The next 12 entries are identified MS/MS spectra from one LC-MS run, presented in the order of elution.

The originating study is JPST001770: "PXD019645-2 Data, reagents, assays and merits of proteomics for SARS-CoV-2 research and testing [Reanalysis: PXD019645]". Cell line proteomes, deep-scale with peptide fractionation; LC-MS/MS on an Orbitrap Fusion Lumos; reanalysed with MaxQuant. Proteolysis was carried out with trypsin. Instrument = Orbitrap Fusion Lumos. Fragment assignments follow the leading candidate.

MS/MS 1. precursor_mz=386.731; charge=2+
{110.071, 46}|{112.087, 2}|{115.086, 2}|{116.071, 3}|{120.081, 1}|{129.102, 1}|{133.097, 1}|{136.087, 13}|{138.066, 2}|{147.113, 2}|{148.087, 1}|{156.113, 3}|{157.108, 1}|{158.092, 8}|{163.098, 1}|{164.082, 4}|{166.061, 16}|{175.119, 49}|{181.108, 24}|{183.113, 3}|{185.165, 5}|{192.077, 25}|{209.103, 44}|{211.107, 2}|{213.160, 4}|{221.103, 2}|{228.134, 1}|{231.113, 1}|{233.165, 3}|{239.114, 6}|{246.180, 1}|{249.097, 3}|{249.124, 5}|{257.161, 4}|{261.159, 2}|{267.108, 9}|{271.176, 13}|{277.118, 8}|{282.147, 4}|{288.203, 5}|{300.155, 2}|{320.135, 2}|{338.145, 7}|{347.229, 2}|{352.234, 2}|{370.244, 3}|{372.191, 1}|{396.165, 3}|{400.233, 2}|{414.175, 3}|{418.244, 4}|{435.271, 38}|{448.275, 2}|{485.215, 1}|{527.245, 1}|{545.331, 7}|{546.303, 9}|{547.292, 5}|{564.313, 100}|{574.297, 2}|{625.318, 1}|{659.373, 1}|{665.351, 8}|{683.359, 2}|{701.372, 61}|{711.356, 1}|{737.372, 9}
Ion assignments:
147.113	y1
246.180	y2
347.229	y3
448.275	y4
545.331	y5
659.373	y6
228.134	b2
129.102	y1-H2O
211.107	b2-NH3
Peptide: INPTTVK
Probability: 0.90
Competing matches: n/a
Chemical formula: C34H61N9O11 | Residues whose order the peaks leave open: none

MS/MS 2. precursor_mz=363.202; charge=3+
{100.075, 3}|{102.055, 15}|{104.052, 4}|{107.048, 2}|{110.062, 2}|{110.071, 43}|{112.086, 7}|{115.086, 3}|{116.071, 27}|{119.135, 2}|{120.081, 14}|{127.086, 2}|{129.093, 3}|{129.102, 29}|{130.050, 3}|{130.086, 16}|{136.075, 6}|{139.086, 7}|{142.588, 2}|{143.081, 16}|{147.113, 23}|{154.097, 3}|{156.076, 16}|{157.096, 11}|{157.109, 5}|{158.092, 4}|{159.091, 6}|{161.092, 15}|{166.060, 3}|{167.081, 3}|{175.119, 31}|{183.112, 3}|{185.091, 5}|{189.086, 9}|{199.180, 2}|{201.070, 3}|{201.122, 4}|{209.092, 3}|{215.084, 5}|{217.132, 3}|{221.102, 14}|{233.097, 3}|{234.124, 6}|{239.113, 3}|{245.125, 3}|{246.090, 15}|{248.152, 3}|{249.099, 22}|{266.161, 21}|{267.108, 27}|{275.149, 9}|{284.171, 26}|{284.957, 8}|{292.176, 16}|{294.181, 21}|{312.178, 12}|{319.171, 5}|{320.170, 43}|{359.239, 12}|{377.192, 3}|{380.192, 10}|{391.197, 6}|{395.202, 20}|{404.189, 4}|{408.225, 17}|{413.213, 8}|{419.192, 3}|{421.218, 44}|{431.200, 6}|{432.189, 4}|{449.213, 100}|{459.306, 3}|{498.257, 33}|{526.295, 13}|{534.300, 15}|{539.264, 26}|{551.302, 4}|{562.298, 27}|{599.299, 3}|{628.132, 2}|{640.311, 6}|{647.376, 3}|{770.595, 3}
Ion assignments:
147.113	y1
284.171	y2
142.588	y2 2+
413.213	y3
526.295	y4
320.170	b2
449.213	b3
562.298	b4
129.102	y1-H2O
130.086	y1-NH3
266.161	y2-H2O
395.202	y3-H2O
431.200	b3-H2O
432.189	b3-NH3
292.176	a2
421.218	a3
534.300	a4
380.192	int LEH
102.055	imm. E
110.071	imm. H
112.086	imm. R-NH3
136.075	imm. Y
Peptide: RYELLEHK
Probability: 0.99
Competing matches: n/a
Chemical formula: C49H78N14O14 | Residues whose order the peaks leave open: R1-Y2

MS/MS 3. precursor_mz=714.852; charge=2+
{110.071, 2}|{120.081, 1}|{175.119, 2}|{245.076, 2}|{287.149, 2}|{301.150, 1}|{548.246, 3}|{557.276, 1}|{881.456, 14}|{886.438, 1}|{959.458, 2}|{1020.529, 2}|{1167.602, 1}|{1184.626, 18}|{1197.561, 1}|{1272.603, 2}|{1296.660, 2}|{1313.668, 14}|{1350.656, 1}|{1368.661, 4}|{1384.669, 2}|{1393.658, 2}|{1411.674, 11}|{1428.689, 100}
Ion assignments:
175.119	y1
557.276	y5
881.456	y8
1184.626	y10
1313.668	y11
245.076	b2
548.246	b4
959.458	b8
1197.561	b10
1020.529	y9-NH3
1167.602	y10-NH3
1428.689	p
110.071	imm. H
120.081	imm. F
Peptide: DEFRPNLSHTGR
Probability: 0.99
Competing matches: n/a
Chemical formula: C60H93N21O20 | Residues whose order the peaks leave open: F3-R4, P5-L7, H9-T10

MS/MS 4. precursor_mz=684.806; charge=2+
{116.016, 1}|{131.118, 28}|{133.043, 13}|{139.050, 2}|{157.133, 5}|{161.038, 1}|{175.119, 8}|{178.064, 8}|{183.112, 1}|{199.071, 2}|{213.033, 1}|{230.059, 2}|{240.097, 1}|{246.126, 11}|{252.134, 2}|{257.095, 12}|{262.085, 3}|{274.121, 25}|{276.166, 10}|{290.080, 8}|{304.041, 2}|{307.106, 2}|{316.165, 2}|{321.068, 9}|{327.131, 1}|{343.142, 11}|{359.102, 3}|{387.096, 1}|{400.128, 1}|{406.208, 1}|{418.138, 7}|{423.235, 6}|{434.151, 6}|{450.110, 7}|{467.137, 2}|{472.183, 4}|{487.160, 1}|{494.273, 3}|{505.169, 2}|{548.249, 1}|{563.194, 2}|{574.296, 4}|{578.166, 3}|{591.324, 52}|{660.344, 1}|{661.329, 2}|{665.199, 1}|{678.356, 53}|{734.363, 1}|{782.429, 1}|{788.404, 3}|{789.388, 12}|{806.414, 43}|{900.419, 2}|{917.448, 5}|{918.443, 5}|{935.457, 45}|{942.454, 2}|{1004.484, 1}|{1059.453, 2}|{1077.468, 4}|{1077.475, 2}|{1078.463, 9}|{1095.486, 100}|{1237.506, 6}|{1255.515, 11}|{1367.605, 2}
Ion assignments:
175.119	y1
276.166	y2
423.235	y3
494.273	y4
591.324	y5
678.356	y6
806.414	y7
935.457	y8
1095.486	y9
548.249	y9 2+
1255.515	y10
274.121	b2
434.151	b3
563.194	b4
406.208	y3-NH3
574.296	y5-NH3
660.344	y6-H2O
661.329	y6-NH3
788.404	y7-H2O
789.388	y7-NH3
917.448	y8-H2O
1077.475	y9-H2O
1078.463	y9-NH3
1237.506	y10-H2O
246.126	a2
262.085	int C(+57.02)E-CO
290.080	int C(+57.02)E
316.165	int PAF
321.068	int C(+57.02)C(+57.02)
400.128	int C(+57.02)EQ-H2O
418.138	int C(+57.02)EQ
450.110	int C(+57.02)C(+57.02)E
505.169	int C(+57.02)EQS
578.166	int C(+57.02)C(+57.02)EQ
133.043	imm. C(cam)
Peptide: LC(+57.02)C(+57.02)EQSPAFTR
Probability: 0.99
Competing matches: n/a
Chemical formula: C56H89N17O19S2 | Residues whose order the peaks leave open: none

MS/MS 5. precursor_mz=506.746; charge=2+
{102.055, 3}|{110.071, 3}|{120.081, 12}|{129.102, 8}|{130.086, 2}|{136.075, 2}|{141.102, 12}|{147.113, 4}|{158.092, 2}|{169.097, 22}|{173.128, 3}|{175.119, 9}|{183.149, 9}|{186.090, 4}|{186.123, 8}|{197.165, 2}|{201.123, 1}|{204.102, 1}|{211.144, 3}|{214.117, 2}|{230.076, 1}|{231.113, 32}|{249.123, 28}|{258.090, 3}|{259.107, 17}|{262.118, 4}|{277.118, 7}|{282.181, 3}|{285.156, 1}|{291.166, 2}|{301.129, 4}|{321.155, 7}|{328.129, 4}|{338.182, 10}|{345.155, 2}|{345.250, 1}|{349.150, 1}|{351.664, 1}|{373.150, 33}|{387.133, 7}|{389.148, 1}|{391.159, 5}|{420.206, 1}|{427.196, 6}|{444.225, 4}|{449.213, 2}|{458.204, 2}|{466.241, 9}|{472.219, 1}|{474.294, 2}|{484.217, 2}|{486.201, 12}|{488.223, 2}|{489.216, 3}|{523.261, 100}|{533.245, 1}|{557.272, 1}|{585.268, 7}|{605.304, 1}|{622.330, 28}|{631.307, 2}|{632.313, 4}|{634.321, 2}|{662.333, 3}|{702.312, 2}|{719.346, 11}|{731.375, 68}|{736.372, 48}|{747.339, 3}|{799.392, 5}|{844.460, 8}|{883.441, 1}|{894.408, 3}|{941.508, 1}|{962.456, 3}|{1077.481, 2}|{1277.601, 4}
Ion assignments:
175.119	y1
338.182	y2
466.241	y3
523.261	y4
622.330	y5
736.372	y6
883.441	y7
277.118	b2
391.159	b3
158.092	y1-NH3
321.155	y2-NH3
449.213	y3-NH3
605.304	y5-NH3
719.346	y6-NH3
259.107	b2-H2O
373.150	b3-H2O
472.219	b4-H2O
102.055	a1
249.123	a2
186.123	int NV-CO
214.117	int NV
262.118	int FN
285.156	int VGQ
349.150	int GQY
120.081	imm. F
136.075	imm. Y
Peptide: EFNVGQYR
Probability: 0.99
Competing matches: n/a
Chemical formula: C45H65N13O14 | Residues whose order the peaks leave open: none
Likely also present: APIPC(+57.02)EVVK/2 at m/z 506.78, with y1 147.113, b2 169.097, b3 282.181, y3 345.250, y4 474.294, y5 634.321, y6 731.375, y7 844.460, y8 941.508

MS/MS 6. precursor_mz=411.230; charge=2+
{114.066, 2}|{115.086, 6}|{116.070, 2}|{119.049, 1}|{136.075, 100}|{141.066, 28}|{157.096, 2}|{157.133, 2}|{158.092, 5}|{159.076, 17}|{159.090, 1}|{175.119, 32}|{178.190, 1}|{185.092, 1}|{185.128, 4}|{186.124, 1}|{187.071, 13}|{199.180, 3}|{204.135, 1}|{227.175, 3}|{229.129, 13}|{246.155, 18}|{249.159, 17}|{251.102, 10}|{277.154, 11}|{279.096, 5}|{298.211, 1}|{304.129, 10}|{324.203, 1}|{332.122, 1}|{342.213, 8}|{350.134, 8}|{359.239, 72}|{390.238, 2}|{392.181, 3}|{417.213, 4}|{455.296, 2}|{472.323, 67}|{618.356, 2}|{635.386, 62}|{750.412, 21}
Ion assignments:
175.119	y1
246.155	y2
359.239	y3
472.323	y4
635.386	y5
750.412	y6
187.071	b2
350.134	b3
158.092	y1-NH3
229.129	y2-NH3
342.213	y3-NH3
455.296	y4-NH3
618.356	y5-NH3
332.122	b3-H2O
159.076	a2
157.133	int IA-CO
185.128	int IA
199.180	int LI-CO
227.175	int LI
249.159	int YL-CO
251.102	int DY-CO
277.154	int YL
279.096	int DY
298.211	int LIA
390.238	int YLI
392.181	int DYL
136.075	imm. Y
Peptide: ADYLIAR
Probability: 0.99
Competing matches: n/a
Chemical formula: C37H60N10O11 | Residues whose order the peaks leave open: none

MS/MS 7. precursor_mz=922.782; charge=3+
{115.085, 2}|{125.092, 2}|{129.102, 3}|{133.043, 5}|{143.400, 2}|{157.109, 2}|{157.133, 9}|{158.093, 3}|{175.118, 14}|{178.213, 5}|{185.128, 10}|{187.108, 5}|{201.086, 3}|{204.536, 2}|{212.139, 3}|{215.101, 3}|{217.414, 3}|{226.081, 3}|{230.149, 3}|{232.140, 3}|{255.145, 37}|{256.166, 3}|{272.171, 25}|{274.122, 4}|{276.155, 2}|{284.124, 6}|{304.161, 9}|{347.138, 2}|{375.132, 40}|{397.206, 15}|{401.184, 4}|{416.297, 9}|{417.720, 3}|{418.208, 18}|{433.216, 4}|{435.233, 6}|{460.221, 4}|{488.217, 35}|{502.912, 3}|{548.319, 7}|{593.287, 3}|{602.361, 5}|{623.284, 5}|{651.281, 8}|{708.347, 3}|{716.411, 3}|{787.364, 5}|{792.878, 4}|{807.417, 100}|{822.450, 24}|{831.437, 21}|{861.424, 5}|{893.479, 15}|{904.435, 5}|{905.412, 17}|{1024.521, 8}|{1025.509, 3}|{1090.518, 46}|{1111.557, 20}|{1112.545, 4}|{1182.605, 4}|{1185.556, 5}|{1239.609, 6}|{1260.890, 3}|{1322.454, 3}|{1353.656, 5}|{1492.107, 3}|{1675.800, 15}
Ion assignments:
175.118	y1
416.297	y3
602.361	y5
822.450	y7
893.479	y8
1024.521	y9
1111.557	y10
1182.605	y11
1239.609	y12
1353.656	y13
185.128	b2
256.166	b3
1185.556	b11
593.287	b11 2+
792.878	b15 2+
157.109	y1-H2O
158.093	y1-NH3
157.133	a2
347.138	int GASM
Peptide: ALAEENKNTVDVENGASMAGYADLKR
Probability: 0.99
Competing matches: n/a
Chemical formula: C115H188N34O43S | Residues whose order the peaks leave open: A1-L2, E4-D11, V12-E13, G20-Y21, A22-D23, L24-K25

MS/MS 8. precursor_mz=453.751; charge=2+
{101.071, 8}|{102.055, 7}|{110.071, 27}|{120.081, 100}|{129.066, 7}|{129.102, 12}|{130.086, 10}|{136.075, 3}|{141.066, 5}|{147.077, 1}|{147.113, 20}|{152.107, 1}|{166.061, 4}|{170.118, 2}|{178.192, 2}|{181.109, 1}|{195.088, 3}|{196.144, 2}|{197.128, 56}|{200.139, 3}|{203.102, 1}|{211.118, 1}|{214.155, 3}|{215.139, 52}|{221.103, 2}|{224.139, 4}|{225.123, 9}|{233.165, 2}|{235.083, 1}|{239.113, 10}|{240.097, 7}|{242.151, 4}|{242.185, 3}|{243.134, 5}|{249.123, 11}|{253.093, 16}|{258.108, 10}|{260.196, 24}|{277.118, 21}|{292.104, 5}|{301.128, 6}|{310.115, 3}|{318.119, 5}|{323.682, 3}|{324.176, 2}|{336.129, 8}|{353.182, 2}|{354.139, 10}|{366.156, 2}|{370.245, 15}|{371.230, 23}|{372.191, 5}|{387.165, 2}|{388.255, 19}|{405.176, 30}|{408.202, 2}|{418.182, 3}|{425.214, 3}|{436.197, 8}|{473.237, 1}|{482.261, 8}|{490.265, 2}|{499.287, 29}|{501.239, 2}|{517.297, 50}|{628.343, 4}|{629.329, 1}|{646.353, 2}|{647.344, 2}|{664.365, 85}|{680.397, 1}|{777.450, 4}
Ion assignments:
147.113	y1
260.196	y2
388.255	y3
517.297	y4
664.365	y5
777.450	y6
243.134	b2
129.102	y1-H2O
130.086	y1-NH3
242.185	y2-H2O
370.245	y3-H2O
371.230	y3-NH3
499.287	y4-H2O
646.353	y5-H2O
647.344	y5-NH3
323.682	y5-H2O 2+
324.176	y5-NH3 2+
225.123	b2-H2O
372.191	b3-H2O
102.055	a1
215.139	a2
214.155	int QL-CO
240.097	int EQ-H2O
242.151	int QL
249.123	int FE-CO
258.108	int EQ
277.118	int FE
387.165	int FEQ-H2O
405.176	int FEQ
101.071	imm. Q
120.081	imm. F
Peptide: ELFEQLK
Probability: 0.99
Competing matches: n/a
Chemical formula: C42H67N9O13 | Residues whose order the peaks leave open: none

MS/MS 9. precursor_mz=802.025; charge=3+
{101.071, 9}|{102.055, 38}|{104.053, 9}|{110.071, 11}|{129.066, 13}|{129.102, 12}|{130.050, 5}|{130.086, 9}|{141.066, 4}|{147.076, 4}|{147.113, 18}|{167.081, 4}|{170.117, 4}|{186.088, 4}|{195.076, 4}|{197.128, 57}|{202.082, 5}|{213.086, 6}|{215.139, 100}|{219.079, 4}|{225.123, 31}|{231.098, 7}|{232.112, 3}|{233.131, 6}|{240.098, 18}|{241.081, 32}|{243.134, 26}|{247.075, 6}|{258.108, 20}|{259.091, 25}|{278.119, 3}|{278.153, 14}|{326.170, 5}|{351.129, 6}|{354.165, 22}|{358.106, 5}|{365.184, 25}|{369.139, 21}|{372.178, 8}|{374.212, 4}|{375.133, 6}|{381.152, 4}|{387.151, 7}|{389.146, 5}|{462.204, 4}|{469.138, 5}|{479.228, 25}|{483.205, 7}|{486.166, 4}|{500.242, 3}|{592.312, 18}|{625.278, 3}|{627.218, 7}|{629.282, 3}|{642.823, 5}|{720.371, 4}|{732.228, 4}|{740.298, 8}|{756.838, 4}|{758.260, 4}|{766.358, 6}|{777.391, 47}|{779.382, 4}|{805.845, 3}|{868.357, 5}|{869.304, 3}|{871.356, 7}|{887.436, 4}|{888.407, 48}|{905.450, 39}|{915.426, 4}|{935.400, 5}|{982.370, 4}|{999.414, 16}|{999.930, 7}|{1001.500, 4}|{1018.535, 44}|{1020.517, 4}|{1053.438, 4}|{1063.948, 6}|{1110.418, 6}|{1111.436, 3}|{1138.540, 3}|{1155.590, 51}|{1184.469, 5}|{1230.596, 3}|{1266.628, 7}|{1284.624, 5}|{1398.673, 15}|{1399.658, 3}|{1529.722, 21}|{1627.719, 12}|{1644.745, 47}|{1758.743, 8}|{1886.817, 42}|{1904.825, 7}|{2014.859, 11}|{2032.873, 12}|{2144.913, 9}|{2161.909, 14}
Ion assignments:
147.113	y1
278.153	y2
365.184	y3
479.228	y4
592.312	y5
720.371	y6
777.391	y7
905.450	y8
1018.535	y9
1155.590	y10
1284.624	y11
642.823	y11 2+
1398.673	y12
1529.722	y13
1644.745	y14
888.407	y15 2+
2032.873	y17
2161.909	y18
243.134	b2
372.178	b3
629.282	b5
1063.948	b18 2+
129.102	y1-H2O
130.086	y1-NH3
462.204	y4-NH3
887.436	y8-H2O
1001.500	y9-NH3
1266.628	y11-H2O
1627.719	y14-NH3
1758.743	y15-NH3
1886.817	y16-NH3
2014.859	y17-H2O
2144.913	y18-NH3
225.123	b2-H2O
354.165	b3-H2O
483.205	b4-H2O
102.055	a1
215.139	a2
186.088	int QG
202.082	int NS
219.079	int SM
231.098	int EE-CO
240.098	int EQ-H2O
241.081	int EE-H2O
247.075	int MD
258.108	int EQ
259.091	int EE
369.139	int EEQ-H2O
375.133	int QMD
381.152	int NEH
387.151	int EEQ
389.146	int EQM
101.071	imm. Q
104.053	imm. M
110.071	imm. H
Peptide: ELEEQMDMNEHLQGQLNSMK
Probability: 0.99
Competing matches: n/a
Chemical formula: C97H158N28O37S3 | Residues whose order the peaks leave open: E1-L2, E4-Q5

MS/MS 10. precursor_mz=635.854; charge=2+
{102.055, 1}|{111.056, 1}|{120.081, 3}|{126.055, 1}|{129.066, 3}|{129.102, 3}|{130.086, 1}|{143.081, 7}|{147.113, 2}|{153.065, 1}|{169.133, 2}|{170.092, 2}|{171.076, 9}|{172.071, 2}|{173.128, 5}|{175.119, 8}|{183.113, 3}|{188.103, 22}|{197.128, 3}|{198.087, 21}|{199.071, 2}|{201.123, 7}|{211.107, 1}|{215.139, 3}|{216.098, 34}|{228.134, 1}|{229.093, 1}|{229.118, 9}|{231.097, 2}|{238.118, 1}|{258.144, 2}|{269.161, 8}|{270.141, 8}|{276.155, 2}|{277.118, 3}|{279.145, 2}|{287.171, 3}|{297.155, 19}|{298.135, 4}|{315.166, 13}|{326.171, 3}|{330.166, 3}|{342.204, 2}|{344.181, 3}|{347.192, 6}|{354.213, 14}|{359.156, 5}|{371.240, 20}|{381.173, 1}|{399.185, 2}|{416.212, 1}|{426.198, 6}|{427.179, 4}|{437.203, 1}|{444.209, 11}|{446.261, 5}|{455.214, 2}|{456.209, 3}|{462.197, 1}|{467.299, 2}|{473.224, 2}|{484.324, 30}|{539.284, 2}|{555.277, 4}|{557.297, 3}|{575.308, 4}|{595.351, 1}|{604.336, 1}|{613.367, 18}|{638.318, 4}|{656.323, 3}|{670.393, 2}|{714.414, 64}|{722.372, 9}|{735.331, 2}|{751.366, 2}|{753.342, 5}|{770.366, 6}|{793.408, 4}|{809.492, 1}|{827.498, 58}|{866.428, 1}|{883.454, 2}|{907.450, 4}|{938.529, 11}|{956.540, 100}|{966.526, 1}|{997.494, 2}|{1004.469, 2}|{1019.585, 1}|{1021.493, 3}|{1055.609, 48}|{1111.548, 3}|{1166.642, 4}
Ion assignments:
175.119	y1
371.240	y3
484.324	y4
613.367	y5
714.414	y6
827.498	y7
956.540	y8
1055.609	y9
216.098	b2
315.166	b3
444.209	b4
557.297	b5
354.213	y3-NH3
467.299	y4-NH3
595.351	y5-H2O
809.492	y7-H2O
938.529	y8-H2O
198.087	b2-H2O
199.071	b2-NH3
297.155	b3-H2O
426.198	b4-H2O
427.179	b4-NH3
539.284	b5-H2O
188.103	a2
287.171	a3
416.212	a4
169.133	int PV-CO
173.128	int TV-CO
183.113	int TV-H2O
197.128	int PV
201.123	int TV
211.107	int VE-H2O
215.139	int IT
229.118	int VE
231.097	int TE
326.171	int EIT-H2O
330.166	int TVE
342.204	int VEI
344.181	int EIT
473.224	int EITE
102.055	imm. E
Peptide: NTVEITELPVR
Probability: 0.99
Competing matches: n/a
Chemical formula: C55H95N15O19 | Residues whose order the peaks leave open: N1-T2, P9-V10

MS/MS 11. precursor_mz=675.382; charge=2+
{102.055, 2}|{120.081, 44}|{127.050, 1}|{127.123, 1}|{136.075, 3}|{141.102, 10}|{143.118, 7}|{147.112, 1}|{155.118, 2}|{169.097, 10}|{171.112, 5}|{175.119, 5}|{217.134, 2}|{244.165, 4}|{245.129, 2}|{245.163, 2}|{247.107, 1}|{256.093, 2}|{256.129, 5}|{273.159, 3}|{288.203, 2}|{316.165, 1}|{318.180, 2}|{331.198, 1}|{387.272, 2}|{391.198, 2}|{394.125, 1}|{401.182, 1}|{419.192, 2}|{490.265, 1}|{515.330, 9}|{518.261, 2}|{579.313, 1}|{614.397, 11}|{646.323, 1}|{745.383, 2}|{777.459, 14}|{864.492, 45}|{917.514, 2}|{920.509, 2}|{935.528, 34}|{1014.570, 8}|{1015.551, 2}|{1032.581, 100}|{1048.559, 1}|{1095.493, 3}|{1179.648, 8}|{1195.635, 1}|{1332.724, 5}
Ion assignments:
175.119	y1
288.203	y2
387.272	y3
515.330	y4
614.397	y5
777.459	y6
864.492	y7
935.528	y8
1032.581	y9
1179.648	y10
171.112	b2
318.180	b3
917.514	y8-H2O
1014.570	y9-H2O
1015.551	y9-NH3
143.118	a2
141.102	int PA-CO
169.097	int PA
217.134	int FP-CO
245.129	int FP
256.129	int PAS
316.165	int FPA
391.198	int YVQ
419.192	int PASY
490.265	int YVQV
518.261	int PASYV
120.081	imm. F
136.075	imm. Y
Peptide: GLFPASYVQVIR
Probability: 0.99
Competing matches: n/a
Chemical formula: C64H100N16O16 | Residues whose order the peaks leave open: G1-L2

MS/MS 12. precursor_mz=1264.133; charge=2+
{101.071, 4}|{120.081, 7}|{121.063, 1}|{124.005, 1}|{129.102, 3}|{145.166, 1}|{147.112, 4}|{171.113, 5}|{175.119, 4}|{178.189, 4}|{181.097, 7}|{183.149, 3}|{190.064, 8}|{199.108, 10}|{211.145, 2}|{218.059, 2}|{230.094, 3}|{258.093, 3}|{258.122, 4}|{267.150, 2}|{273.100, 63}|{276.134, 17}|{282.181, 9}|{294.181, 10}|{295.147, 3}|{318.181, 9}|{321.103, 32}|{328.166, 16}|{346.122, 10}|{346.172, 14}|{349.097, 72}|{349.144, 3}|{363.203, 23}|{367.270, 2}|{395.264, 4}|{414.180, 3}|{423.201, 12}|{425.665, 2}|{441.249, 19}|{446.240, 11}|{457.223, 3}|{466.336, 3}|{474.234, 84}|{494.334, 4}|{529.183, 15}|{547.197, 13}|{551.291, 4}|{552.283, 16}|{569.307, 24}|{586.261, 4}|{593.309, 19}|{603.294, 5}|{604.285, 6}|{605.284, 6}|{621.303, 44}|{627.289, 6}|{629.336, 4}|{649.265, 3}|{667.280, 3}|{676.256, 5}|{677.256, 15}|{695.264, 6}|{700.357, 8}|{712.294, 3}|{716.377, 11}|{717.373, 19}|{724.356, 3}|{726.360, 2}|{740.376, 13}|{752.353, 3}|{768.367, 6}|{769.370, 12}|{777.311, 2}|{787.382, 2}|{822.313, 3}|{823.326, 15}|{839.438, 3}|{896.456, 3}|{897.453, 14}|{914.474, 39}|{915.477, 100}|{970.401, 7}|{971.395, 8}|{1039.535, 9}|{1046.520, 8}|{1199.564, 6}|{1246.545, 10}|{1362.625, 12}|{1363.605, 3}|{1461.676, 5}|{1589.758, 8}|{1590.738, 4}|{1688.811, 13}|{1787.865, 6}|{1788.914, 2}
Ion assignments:
175.119	y1
700.357	y6
1039.535	y9
1199.564	y10
1362.625	y11
1461.676	y12
1589.758	y13
1688.811	y14
1787.865	y15
218.059	b2
346.122	b3
627.289	b6
740.376	b7
839.438	b8
295.147	y2-NH3
190.064	a2
101.071	imm. Q
120.081	imm. F
Peptide: C(+57.02)GQPLALVVQVYC(+57.02)PLEGSPFHR
Probability: 0.90
Competing matches: n/a
Chemical formula: C113H175N31O31S2 | Residues whose order the peaks leave open: C1-G2, P4-A6, P14-E16, G17-H21